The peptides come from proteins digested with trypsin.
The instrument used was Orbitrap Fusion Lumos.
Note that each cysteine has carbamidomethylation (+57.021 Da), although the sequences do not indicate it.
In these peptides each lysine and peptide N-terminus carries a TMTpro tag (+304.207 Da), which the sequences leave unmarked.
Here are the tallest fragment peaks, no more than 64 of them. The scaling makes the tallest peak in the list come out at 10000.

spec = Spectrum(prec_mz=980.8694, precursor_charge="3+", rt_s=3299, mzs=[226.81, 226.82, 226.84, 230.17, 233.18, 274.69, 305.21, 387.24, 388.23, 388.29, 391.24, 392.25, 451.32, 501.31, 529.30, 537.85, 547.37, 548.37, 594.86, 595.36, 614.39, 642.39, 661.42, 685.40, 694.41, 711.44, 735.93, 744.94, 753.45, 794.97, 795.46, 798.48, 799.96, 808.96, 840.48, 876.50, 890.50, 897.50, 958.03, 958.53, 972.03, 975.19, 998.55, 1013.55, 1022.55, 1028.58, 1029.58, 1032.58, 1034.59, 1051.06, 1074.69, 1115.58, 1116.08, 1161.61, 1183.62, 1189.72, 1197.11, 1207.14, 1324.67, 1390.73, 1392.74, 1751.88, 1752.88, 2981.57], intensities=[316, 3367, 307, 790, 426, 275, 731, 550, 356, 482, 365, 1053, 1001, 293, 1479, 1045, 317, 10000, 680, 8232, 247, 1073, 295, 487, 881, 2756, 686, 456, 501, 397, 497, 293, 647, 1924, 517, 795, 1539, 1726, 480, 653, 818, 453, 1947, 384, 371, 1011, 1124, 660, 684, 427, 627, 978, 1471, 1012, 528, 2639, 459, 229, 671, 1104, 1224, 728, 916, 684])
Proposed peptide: SHLKDPTTQYYTGEYPK - confident
Chemical formula: C116[13C]21H209N25[15N]6O39; Mass error: +0.4 ppm; Bonds covered: 15 of 16; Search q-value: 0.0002; Measured neutral mass: 2939.586 Da; Order not shown by the fragments: P6-T7
Annotation: y1+ +K 451.32 | y2+ +P 548.37 | y2++ 274.69 | y3+ +Y 711.44 | y4+ +E 840.48 | y5+ +G 897.50 | y6+ +T 998.55 | y7+ +Y 1161.61 | y8+ +Y 1324.67 | y12+ 1751.88 | b1+ +S 392.25 | b2+ +H 529.30 | b3+ +L 642.39 | b4+ +K 1074.69 | b4++ 537.85 | b5+ +D 1189.72 | b5++ 595.36 | b7++ +PT 694.41 | b8++ +T 744.94 | b9++ +Q 808.96 | b10++ +Y 890.50 | b11++ +Y 972.03 | b12++ +T 1022.55 | b13++ +G 1051.06 | b14++ +E 1115.58 | b15++ +Y 1197.11 | b7-H2O++ 685.40 | b8-H2O++ 735.93 | b9-H2O++ 799.96 | b12-H2O++ 1013.55 | a2+ 501.31 | a3+ 614.39 | parent-NH3+++ 975.19 | internal-LKD 661.42 | internal-HLKD 798.48 | tag ion 305.21 | b14++ M+1 1116.08 | y12+ M+1 1752.88